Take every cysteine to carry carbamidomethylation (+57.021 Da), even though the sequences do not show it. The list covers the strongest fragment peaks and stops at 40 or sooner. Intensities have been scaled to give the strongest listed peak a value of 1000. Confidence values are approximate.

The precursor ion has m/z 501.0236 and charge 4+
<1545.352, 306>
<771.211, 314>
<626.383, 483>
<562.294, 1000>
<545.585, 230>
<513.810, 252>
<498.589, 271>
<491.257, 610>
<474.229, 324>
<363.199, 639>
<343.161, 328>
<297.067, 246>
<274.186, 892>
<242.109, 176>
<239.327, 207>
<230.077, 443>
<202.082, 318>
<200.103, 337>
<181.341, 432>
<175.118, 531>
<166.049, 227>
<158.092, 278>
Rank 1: LRGWLKSNVNDGVAQSTR, probability 90%
Modifications: none
Monoisotopic mass: 2000.0552 Da
Cleavages seen: 6 of 17
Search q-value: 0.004
From protein: Triosephosphate isomerase (Tpi1, P17751)
Protein positions: 189-206
Protein's organism: Mus musculus
Precursor neutral mass: 2000.065 Da
Residues whose order the peaks leave open: L1-L5, K6-V9, N10-V13, S16-T17
Peak identities:
mz,ion
158.092,y1-NH3
175.118,y1
200.103,int(AQ)
202.082,int(SN)
230.077,int(ND)
343.161,int(DGVA)
363.199,y3
474.229,y9++
491.257,y4
562.294,y5
626.383,b5

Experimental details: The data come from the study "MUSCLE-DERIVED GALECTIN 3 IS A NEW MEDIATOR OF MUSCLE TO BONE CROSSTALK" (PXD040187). Biological source: Mus musculus. Protein cleavage by trypsin. MS instrument: Q Exactive.